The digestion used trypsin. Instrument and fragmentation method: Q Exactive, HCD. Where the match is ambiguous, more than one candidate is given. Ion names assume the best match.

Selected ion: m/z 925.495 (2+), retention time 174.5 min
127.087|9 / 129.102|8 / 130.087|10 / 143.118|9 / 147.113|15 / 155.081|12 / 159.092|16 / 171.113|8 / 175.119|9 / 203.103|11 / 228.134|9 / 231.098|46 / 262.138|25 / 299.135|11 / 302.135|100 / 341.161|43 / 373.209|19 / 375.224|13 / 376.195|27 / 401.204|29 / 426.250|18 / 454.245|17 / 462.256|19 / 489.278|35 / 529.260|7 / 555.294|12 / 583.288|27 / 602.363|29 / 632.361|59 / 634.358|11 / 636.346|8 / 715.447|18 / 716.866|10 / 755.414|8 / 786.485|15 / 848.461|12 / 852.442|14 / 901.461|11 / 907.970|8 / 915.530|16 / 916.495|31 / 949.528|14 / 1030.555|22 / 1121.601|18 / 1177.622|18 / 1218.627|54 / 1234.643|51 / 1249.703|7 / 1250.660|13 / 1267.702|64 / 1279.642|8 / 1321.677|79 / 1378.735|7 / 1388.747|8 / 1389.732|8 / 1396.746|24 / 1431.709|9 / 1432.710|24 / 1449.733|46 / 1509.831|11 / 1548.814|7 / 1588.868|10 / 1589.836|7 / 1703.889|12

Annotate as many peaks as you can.
127.087 → a2
129.102 → y1-H2O
130.087 → y1-NH3
143.118 → internal GL-CO
147.113 → y1
155.081 → b2
159.092 → immonium W
171.113 → internal GL
262.138 → y2
341.161 → b3
375.224 → y3
426.250 → a4
454.245 → b4
462.256 → y4
555.294 → a5
583.288 → b5
632.361 → y6
634.358 → y12 2+
636.346 → internal PLRGPN(deam)
755.414 → y14 2+
848.461 → y15 2+
852.442 → b16 2+
901.461 → y9
916.495 → precursor-H2O 2+
949.528 → b8
1218.627 → b11
1249.703 → y12-H2O
1267.702 → y12
1378.735 → y13-H2O
1388.747 → b13
1396.746 → y13
1509.831 → y14
1588.868 → b15
1703.889 → b16

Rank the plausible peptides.
GPWLEPLRGPN(deam)GLSLDK, 99%